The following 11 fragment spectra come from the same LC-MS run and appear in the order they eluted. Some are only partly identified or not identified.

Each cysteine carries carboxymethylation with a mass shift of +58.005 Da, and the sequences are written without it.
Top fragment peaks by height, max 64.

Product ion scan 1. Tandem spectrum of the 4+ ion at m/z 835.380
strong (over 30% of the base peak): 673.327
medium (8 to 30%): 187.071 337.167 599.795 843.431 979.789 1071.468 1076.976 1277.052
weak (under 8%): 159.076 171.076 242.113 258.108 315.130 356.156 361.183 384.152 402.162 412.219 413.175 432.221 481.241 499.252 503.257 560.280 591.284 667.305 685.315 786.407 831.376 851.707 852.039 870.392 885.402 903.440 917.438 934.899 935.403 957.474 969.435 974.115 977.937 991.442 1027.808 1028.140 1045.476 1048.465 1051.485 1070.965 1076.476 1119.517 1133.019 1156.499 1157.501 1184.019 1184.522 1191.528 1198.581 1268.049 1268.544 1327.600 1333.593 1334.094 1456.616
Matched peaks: 673.327: y7, 337.167: y7(2+), 1277.052: b28(2+), 187.071: b2, 1071.468: b23(2+) isotope, 979.789: y31(3+), 599.795: y13(2+), 843.431: y9, 159.076: a2, 685.315: b8, 1334.094: b29(2+) isotope, 1028.140: y33(3+) isotope, 957.474: y10, 1198.581: y13, 1070.965: b23(2+), 1051.485: y34(3+), 852.039: b28(3+) isotope, 667.305: b8-H2O, 402.162: b5, 560.280: y6, 258.108: b3, 885.402: y28(3+), 1268.544: b28-NH3(2+), 384.152: b5-H2O, 171.076: internal-P[+15.9949]G, 851.707: b28(3+), 1333.593: b29(2+), 1027.808: y33(3+), 432.221: y4, 977.937: b21(2+), 503.257: y5, 786.407: y8, 356.156: internal-P[+15.9949]GAN, 242.113: internal-P[+15.9949]GA, 413.175: internal-P[+15.9949]GANG, 1191.528: b26(2+), 591.284: y13-NH3(2+), 1268.049: b28-H2O(2+), 315.130: b4, 361.183: y3, 412.219: internal-P[+15.9949]GP[+15.9949]K
Rank 1: GEAGSP[+15.9949]GIP[+15.9949]GP[+15.9949]KGEDGKDGSP[+15.9949]GEP[+15.9949]GANGLP[+15.9949]GAAGER (0.40); else another sequence or form (0.60)

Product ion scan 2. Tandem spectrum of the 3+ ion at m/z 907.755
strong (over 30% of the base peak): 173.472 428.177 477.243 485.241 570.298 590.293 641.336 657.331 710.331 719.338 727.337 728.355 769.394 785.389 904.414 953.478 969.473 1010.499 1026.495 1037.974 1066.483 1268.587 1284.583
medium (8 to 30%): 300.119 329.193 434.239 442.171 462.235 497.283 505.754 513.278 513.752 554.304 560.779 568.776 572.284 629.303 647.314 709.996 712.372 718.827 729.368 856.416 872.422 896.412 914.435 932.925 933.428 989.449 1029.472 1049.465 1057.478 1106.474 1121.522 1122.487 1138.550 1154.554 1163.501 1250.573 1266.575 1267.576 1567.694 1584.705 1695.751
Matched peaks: 1066.483: y24(2+), 1010.499: y12, 1037.974: y23(2+), 953.478: y11, 727.337: b8-NH3, 904.414: y20(2+), 719.338: y16(2+), 641.336: y7, 710.331: y16-H2O(2+), 769.394: y9, 1284.583: b14, 477.243: y11(2+), 590.293: b6, 428.177: internal-P[+15.9949]GEQ, 914.435: b10, 434.239: a5, 462.235: b5, 647.314: b7, 989.449: y22(2+), 300.119: internal-P[+15.9949]GE, 1138.550: y13, 554.304: y6, 1250.573: y14-NH3, 712.372: y8, 1057.478: y24-H2O(2+), 329.193: y3, 505.754: y12(2+), 933.428: y21(2+) isotope, 1267.576: b14-H2O isotope, 560.779: y13-H2O(2+), 629.303: b7-H2O, 1121.522: y13-NH3, 572.284: b6-H2O, 1266.575: b14-H2O, 497.283: y5, 932.925: y21(2+)
Rank 1: GFSGLQGPP[+15.9949]GP[+15.9949]P[+15.9949]GSP[+15.9949]GEQGPSGASGPAGPR (0.25); else GFSGLQGPP[+15.9949]GPP[+15.9949]GSP[+15.9949]GEQGPSGASGP[+15.9949]AGPR (0.25); else GFSGLQGPP[+15.9949]GPP[+15.9949]GSP[+15.9949]GEQGP[+15.9949]SGASGPAGPR (0.15); else another sequence or form (0.35)

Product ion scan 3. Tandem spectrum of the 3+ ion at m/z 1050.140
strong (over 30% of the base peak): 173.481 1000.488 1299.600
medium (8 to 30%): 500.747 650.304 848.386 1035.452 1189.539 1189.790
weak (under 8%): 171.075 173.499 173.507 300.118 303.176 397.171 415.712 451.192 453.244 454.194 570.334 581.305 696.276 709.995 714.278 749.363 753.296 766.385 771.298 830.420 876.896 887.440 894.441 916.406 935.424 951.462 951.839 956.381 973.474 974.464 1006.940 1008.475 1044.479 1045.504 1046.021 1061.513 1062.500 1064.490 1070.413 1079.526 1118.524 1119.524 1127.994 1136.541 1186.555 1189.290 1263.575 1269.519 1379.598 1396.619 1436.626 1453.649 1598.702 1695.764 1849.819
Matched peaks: 1299.600: y13, 1000.488: y10, 500.747: y10(2+), 848.386: y17(2+), 650.304: y13(2+), 1035.452: y21(2+), 1079.526: b12, 300.118: internal-P[+15.9949]GE, 1006.940: y20(2+), 876.896: y18(2+), 397.171: internal-PP[+15.9949]GE, 1453.649: b16, 1008.475: b11, 894.441: b9, 1849.819: b20, 1136.541: b13, 1598.702: y16, 1396.619: b15, 303.176: y3, 581.305: b6, 1062.500: b12-NH3, 830.420: y8, 570.334: y6, 171.075: internal-GP[+15.9949], 1061.513: b12-H2O, 1127.994: y24(2+), 1436.626: b16-NH3, 453.244: b5, 415.712: y8(2+), 1186.555: y12, 749.363: b8-NH3, 887.440: y9, 766.385: b8, 1119.524: b13-NH3, 1695.764: y17, 951.462: b10, 1118.524: b13-H2O, 1379.598: b15-NH3
Rank 1: GPQGLQGQQGGAGP[+15.9949]M[+15.9949]GPP[+15.9949]GEP[+15.9949]GEP[+15.9949]GP[+15.9949]M[+15.9949]GPIGAR (0.70); else another sequence or form (0.30)

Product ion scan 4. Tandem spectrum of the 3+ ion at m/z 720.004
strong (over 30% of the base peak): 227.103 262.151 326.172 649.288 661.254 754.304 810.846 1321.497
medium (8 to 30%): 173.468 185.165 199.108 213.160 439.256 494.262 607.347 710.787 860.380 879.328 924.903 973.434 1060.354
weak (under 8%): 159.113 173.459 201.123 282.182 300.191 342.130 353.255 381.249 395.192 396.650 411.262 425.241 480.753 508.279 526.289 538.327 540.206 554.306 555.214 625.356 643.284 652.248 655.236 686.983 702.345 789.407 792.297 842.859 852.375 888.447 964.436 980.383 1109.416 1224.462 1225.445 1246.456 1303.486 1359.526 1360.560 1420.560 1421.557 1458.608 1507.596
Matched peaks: 661.254: y11(2+), 1321.497: y11, 649.288: y17(3+), 227.103: internal-PE, 326.172: internal-PEV, 810.846: y14(2+), 754.304: y13(2+), 262.151: y2, 860.380: y15(2+), 185.165: a2, 710.787: y12(2+), 199.108: internal-PE-CO, 439.256: b4, 973.434: y17(2+), 213.160: b2, 924.903: y16(2+), 879.328: y7, 980.383: y8, 526.289: internal-PEVLS, 282.182: internal-VLS-H2O, 625.356: internal-PEVLSV, 792.297: y6, 555.214: y9(2+), 652.248: y11-H2O(2+), 1507.596: y13, 411.262: a4, 655.236: y5, 1109.416: y9, 538.327: b5, 396.650: y6(2+), 300.191: internal-VLS, 540.206: y4, 1421.557: y12 isotope, 201.123: internal-LS, 342.130: internal-PDE, 1224.462: y10, 1420.560: y12, 686.983: y18(3+), 964.436: y17-H2O(2+), 1303.486: y11-H2O
Rank 1: VLPEVLSVPDETSHDM[+31.9898]DSR (0.90)
Intensity explained: 84%

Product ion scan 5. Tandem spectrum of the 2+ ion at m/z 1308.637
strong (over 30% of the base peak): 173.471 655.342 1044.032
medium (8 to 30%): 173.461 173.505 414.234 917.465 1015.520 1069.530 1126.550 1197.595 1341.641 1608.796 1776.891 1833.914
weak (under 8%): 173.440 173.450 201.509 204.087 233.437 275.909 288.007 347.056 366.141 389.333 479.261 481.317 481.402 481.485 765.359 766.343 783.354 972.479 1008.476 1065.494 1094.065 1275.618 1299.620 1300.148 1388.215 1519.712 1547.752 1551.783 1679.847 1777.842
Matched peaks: 1044.032: y24(2+), 655.342: y7, 1015.520: y23(2+), 1069.530: y11, 414.234: y4, 1126.550: y12, 1833.914: y21, 1608.796: y18, 1341.641: y15, 1776.891: y20, 1197.595: y13, 917.465: y21(2+), 1551.783: y17, 783.354: b9, 1275.618: b15, 972.479: y10, 765.359: b9-H2O, 1299.620: p-H2O(2+), 1008.476: b12, 1547.752: b19, 1679.847: y19, 479.261: internal-PVGPAG, 1065.494: b13, 766.343: b9-NH3
Rank 1: GNDGSVGPVGPAGPIGSAGPP[+15.9949]GFP[+15.9949]GAP[+15.9949]GPK (0.35); else another sequence or form (0.65)

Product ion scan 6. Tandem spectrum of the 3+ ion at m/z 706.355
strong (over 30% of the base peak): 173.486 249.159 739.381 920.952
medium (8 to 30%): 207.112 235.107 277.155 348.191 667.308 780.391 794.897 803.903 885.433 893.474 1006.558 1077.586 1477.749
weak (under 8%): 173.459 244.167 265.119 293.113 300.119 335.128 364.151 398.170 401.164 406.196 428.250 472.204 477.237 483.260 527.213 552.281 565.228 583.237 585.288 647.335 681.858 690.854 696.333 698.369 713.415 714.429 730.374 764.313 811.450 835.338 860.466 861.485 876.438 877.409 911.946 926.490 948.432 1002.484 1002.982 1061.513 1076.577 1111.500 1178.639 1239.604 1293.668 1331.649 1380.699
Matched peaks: 739.381: y13(2+), 249.159: a2, 920.952: y16(2+), 277.155: b2, 1477.749: y13, 780.391: y6, 893.474: y7, 794.897: y14-H2O(2+), 885.433: y15(2+), 207.112: internal-YA-CO, 803.903: y14(2+), 1006.558: y8, 348.191: b3, 667.308: y5, 1077.586: y9, 235.107: internal-YA, 1002.982: y17(2+) isotope, 552.281: y4, 1178.639: y10, 1002.484: y17(2+), 730.374: y13-H2O(2+), 585.288: internal-PSDTAL, 364.151: internal-AYE, 293.113: internal-YE, 300.119: internal-PSD, 472.204: internal-PSDTA, 1293.668: y11, 690.854: y12(2+), 265.119: internal-YE-CO, 1380.699: y12, 911.946: y16-H2O(2+), 527.213: internal-YAYE, 398.170: internal-YAY, 401.164: internal-PSDT, 647.335: y11(2+), 1111.500: b10
Rank 1: LYAYEPSDTALLLDNM[+31.9898]KK (0.90)
Intensity explained: 74%; Protein: Anterior gradient 2, protein disulphide isomerase family member (AGR2, A0A8W4FA10); Species: Sus scrofa

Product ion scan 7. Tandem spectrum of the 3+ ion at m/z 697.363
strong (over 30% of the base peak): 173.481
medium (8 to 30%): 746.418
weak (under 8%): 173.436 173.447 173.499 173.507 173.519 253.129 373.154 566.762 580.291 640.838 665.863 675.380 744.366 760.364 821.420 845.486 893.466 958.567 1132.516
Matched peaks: 746.418: y8, 675.380: y7, 845.486: y9, 760.364: b7, 665.863: y13(2+), 1132.516: b10, 958.567: y10
Rank 1: VAM[+31.9898]ANIQPQM[+15.9949]LVAGATSIAR (0.30); else VAM[+31.9898]ANIQP[+15.9949]QMLVAGATSIAR (0.10); else another sequence or form (0.60)

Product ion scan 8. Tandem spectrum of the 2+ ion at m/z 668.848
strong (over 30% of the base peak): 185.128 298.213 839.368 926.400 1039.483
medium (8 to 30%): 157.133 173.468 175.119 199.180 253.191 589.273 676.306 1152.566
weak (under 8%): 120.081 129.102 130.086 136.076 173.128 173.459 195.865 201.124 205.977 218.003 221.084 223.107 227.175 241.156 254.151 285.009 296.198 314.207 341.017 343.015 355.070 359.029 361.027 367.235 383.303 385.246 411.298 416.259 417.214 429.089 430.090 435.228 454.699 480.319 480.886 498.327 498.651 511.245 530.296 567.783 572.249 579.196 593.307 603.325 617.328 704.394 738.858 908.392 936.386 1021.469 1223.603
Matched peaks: 926.400: y7, 1039.483: y8, 839.368: y6, 298.213: b3, 185.128: b2, 676.306: y5, 589.273: y4, 157.133: a2, 1152.566: y9, 199.180: internal-LL-CO, 175.119: y1, 1223.603: y10, 227.175: internal-LL, 908.392: y7-H2O, 383.303: a4, 201.124: internal-LS, 385.246: internal-ALLS, 411.298: b4, 314.207: internal-LLS, 572.249: y4-NH3, 1021.469: y8-H2O, 567.783: y9-H2O(2+), 136.076: imm. Y, 454.699: y7-H2O(2+), 498.327: b5, 480.319: b5-H2O, 296.198: internal-LLS-H2O, 511.245: y8-H2O(2+), 173.128: internal-LS-CO
Rank 1: IALLSYSPW[+15.9949]DR (0.40); else IALLSYSP[+15.9949]WDR (0.35); else another sequence or form (0.25)

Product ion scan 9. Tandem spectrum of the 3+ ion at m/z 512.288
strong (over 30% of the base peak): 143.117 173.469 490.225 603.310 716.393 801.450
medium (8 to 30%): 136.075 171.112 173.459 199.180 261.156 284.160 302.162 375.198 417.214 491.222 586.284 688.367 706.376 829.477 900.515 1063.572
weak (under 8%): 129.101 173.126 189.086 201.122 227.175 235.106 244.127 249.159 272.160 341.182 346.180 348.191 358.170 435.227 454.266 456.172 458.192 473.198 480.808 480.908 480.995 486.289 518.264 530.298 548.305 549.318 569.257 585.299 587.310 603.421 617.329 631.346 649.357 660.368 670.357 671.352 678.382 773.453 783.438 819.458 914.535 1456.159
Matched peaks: 603.310: y5, 490.225: y4, 143.117: a2, 716.393: y6, 801.450: b8-H2O, 688.367: b7-H2O, 375.198: y3, 261.156: y2, 900.515: y8, 829.477: y7, 1063.572: y9, 706.376: b7, 199.180: internal-LI-CO, 171.112: b2, 136.075: imm. Y, 586.284: y5-NH3, 302.162: y5(2+), 348.191: internal-LYA, 473.198: y4-NH3, 129.101: y1-H2O, 617.329: b6-H2O, 819.458: b8, 341.182: b4-H2O, 235.106: internal-YA, 272.160: b3, 435.227: internal-SLYA, 173.126: internal-SL-CO, 678.382: a7, 914.535: b9-H2O, 358.170: y3-NH3, 189.086: internal-TS, 227.175: internal-LI, 454.266: b5-H2O, 244.127: y2-NH3, 201.122: internal-SL
Rank 1: GLTSLYALILN[+0.9840]NNK (0.95)
Intensity explained: 71%; Protein: Asporin (ASPN, A0A8D1VZA0); Species: Sus scrofa

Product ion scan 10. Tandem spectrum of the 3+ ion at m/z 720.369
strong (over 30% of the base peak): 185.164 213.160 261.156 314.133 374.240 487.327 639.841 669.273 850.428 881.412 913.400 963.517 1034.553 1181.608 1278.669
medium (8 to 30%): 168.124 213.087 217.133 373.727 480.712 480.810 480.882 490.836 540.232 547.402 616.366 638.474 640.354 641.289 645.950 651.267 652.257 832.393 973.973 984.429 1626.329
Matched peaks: 185.164: a2, 261.156: y2, 374.240: y3, 213.160: b2, 487.327: y4, 616.366: y5, 973.973: y16(2+)
Rank 1: VLP[+15.9949]DTP[+15.9949]EEPFALW[+15.9949]EILNK (0.15); else VLP[+15.9949]DTP[+15.9949]EEP[+15.9949]FALWEILNK (0.10); else another sequence or form (0.75)

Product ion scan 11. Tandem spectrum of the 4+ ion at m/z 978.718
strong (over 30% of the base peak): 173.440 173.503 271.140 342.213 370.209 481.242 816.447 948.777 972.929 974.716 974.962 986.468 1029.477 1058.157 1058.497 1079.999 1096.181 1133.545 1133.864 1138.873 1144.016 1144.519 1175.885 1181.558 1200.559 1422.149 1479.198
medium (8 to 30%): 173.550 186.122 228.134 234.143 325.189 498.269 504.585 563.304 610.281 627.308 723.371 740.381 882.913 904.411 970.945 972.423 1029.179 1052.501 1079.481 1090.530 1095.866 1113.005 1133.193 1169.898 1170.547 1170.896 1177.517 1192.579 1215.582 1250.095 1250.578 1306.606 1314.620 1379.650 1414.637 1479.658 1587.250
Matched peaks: 1058.497: y28(3+) isotope, 816.447: y8, 271.140: b3, 342.213: a4, 1144.519: y20(2+) isotope, 1200.559: y21(2+), 370.209: b4, 1138.873: y30(3+), 1058.157: y28(3+), 972.929: y17(2+) isotope, 1181.558: y31(3+), 481.242: b5-NH3, 1144.016: y20(2+), 1422.149: y25(2+), 498.269: b5, 563.304: y5, 723.371: b7-NH3, 972.423: y17(2+), 1079.481: y19(2+), 627.308: b6, 1090.530: y10, 1095.866: y29(3+), 740.381: b7, 1250.095: y22(2+), 234.143: y2, 610.281: b6-NH3
Rank 1: VGNVQELSELSEQVLETLHDAM[+31.9898]HETLCPGVTDISK (0.35); else another sequence or form (0.65)

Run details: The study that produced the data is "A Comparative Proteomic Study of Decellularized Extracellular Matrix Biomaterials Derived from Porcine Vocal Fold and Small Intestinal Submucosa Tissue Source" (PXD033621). Species sampled: Sus scrofa. Recorded for this sample: material: small intestinal submucosa; treatment: decellularized (commercial). Protease for the digest: trypsin. These spectra were measured on Orbitrap Fusion.